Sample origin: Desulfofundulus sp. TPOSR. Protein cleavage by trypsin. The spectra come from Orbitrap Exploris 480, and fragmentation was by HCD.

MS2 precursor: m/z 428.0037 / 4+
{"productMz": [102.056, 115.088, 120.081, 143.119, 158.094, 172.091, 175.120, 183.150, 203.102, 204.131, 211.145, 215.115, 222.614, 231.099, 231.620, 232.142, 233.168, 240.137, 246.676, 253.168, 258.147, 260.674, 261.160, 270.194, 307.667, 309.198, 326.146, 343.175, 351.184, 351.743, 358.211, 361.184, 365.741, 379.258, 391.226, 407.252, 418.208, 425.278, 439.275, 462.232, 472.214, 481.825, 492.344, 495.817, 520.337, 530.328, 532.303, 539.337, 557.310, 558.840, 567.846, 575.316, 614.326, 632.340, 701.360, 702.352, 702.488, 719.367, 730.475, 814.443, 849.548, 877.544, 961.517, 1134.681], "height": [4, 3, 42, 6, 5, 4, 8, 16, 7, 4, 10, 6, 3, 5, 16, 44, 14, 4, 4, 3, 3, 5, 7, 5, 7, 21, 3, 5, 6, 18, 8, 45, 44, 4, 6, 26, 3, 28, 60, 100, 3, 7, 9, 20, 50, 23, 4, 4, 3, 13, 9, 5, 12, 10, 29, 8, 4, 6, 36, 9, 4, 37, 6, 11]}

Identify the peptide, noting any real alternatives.
1. IRHLPLFLSGLTEGR, 0.99

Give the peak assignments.
175.12 is y1; 232.14 is y2; 361.18 is y3; 462.23 is y4; 231.62 is y4(2+); 575.32 is y5; 632.34 is y6; 719.37 is y7; 270.19 is b2; 407.25 is b3; 204.13 is b3(2+); 520.34 is b4; 260.67 is b4(2+); 309.20 is b5(2+); 730.48 is b6; 365.74 is b6(2+); 877.54 is b7; 439.28 is b7(2+); 495.82 is b8(2+); 539.34 is b9(2+); 1134.68 is b10; 567.85 is b10(2+); 158.09 is y1-NH3; 215.12 is y2-NH3; 343.18 is y3-H2O; 172.09 is y3-H2O(2+); 222.61 is y4-H2O(2+); 557.31 is y5-H2O; 614.33 is y6-H2O; 307.67 is y6-H2O(2+); 701.36 is y7-H2O; 351.18 is y7-H2O(2+); 814.44 is y8-H2O; 961.52 is y9-H2O; 253.17 is b2-NH3; 530.33 is b9-H2O(2+); 558.84 is b10-H2O(2+); 379.26 is a3; 492.34 is a4; 849.55 is a7; 183.15 is int LP-CO; 203.10 is int TE-CO; 211.15 is int LP; 231.10 is int TE; 233.17 is int LF-CO; 240.14 is int LSG-H2O; 258.15 is int LSG; 261.16 is int LF; 358.21 is int PLF; 102.06 is immonium E; 120.08 is immonium F

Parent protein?
Iron-sulfur cluster-binding protein (SAMN02745219_00336, A0A1M6B7J8, Desulfofundulus thermosubterraneus), residues 432 to 446.

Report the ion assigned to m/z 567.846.
The annotation at m/z 567.846 is b10(2+), which stands for the first 10 residues (IRHLPLFLSG), charge 2+.